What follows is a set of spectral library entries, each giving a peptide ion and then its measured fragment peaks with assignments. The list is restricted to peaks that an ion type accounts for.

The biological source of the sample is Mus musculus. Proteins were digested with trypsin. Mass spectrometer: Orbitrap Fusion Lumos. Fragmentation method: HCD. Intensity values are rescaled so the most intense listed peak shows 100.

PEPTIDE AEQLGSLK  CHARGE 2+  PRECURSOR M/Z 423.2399
101.071 38 imm. Q
102.055 29 imm. E
129.102 55 y1-H2O
130.086 26 y1-NH3
147.113 28 y1
173.092 100 a2
201.087 48 b2
260.196 6 y2
314.195 7 y6-H2O++
329.145 8 b3
404.250 43 y4
517.333 25 y5
627.378 8 y6-H2O
628.368 42 y6-NH3
645.391 32 y6
Confidence in the match: near certain

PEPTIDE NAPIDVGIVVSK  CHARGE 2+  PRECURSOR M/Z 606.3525
129.102 100 y1-H2O
130.086 24 y1-NH3
147.113 48 y1
158.092 72 a2
186.087 19 b2
283.139 11 b3
326.171 11 internal PID
513.809 38 y10++
602.386 19 y6
701.452 15 y7
816.476 51 y8
1026.622 37 y10
Confidence in the match: near certain

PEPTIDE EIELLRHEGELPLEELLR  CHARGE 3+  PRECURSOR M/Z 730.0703
102.055 18 a1
110.071 15 imm. H
175.119 32 y1
183.148 15 internal LP-CO
211.143 7 internal LP
215.139 74 a2
225.123 12 b2-H2O
243.133 14 b2
354.165 9 b3-H2O
372.177 8 b3
401.286 4 y3
435.258 45 y7++
485.264 4 b4
530.333 4 y4
530.781 4 b9-NH3++
539.290 15 b9++
594.803 30 b10-H2O++
603.808 56 b10++
651.340 14 b11-H2O++
659.373 17 y5
660.357 25 b11++
699.866 4 b12-H2O++
708.870 4 b12++
724.063 17 p-H2O+++
772.449 14 y6
795.929 11 y13++
852.475 22 y14++
869.507 100 y7
873.481 12 b7-H2O
891.501 10 b7
909.022 16 y15++
964.515 4 y16-H2O++
973.539 56 y16++
982.584 9 y8
1111.614 3 y9
1168.651 9 y10
1188.592 8 b10-H2O
1206.595 11 b10
1319.680 10 b11
Confidence in the match: near certain